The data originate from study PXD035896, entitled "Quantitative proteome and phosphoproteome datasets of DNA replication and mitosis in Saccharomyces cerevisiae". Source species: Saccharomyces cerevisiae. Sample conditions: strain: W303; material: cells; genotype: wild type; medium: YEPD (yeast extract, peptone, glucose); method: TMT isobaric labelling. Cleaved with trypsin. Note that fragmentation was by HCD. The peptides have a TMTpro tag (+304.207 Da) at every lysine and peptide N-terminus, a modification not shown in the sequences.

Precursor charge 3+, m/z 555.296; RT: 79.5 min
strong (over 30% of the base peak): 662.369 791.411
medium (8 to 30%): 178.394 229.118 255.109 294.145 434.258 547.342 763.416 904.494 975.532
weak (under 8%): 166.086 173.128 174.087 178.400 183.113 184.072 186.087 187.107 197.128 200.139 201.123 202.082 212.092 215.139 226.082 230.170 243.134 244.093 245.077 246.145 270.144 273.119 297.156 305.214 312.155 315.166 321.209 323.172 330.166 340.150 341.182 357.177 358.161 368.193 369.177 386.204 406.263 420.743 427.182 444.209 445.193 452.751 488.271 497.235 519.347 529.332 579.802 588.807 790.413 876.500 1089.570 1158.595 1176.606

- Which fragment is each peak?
  173.13 [internal-SL-CO] | 174.09 [internal-NS-CO] | 183.11 [internal-SL-H2O] | 184.07 [internal-NS-H2O] | 186.09 [internal-AN] | 201.12 [internal-SL] | 202.08 [internal-NS] | 215.14 [internal-EI-CO] | 226.08 [internal-EN-H2O] | 229.12 [y2-NH3] | 243.13 [internal-EI] | 244.09 [internal-EN] | 245.08 [internal-DE] | 246.15 [y2] | 255.11 [internal-ANS-H2O] | 273.12 [internal-ANS] | 297.16 [internal-NSL-H2O] | 305.21 [tag ion] | 312.16 [internal-SLE-H2O] | 315.17 [internal-NSL] | 330.17 [internal-SLE] | 357.18 [y3-H2O] | 358.16 [y3-NH3] | 386.20 [internal-IANS] | 406.26 [a1] | 434.26 [b1] | 444.21 [internal-NSLE] | 488.27 [y4] | 519.35 [a2] | 529.33 [b2-H2O] | 547.34 [b2] | 662.37 [b3] | 763.42 [a4] | 791.41 [b4] | 876.50 [a5] | 904.49 [b5] | 975.53 [b6] | 1089.57 [b7] | 1158.60 [b8-H2O] | 1176.61 [b8]

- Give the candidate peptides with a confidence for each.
  1) ELDEIANSLENL | 99%

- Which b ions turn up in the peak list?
  b1, b2, b3, b4, b5, b6, b7 and b8.